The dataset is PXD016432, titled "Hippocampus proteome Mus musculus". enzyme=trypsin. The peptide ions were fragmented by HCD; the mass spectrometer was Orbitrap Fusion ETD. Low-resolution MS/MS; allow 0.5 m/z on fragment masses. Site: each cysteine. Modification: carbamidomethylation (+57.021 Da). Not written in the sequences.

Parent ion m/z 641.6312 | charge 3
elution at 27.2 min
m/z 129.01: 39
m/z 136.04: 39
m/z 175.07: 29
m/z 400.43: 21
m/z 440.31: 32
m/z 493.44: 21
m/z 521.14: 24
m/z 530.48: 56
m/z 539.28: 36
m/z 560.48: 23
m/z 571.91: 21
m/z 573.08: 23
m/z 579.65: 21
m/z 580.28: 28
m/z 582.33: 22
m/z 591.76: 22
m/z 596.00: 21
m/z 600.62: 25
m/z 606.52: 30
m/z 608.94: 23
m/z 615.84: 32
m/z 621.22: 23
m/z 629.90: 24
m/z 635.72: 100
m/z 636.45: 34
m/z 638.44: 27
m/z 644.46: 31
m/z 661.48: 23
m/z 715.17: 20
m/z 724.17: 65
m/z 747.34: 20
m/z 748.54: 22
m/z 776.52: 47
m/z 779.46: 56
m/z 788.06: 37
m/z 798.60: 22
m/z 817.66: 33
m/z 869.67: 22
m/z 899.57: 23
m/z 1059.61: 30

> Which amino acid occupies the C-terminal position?
Residue: arginine (R).

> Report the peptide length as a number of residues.
15 residues long.

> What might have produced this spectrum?
QGYQCQVCTCVVHKR
Chance of being right: 0.99

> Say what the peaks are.
- p-18(3+), 635.72
- y11(2+), 724.17
- y8(2+), 530.48
- imm Y, 136.04
- y12(2+), 788.06
- y4, 539.28
- y3, 440.31
- y8, 1059.61
- y1, 175.07
- y5, 638.44
- y7, 899.57
- y13(2+), 869.67
- y6, 798.60
- y9(2+), 579.65
- b6-18, 747.34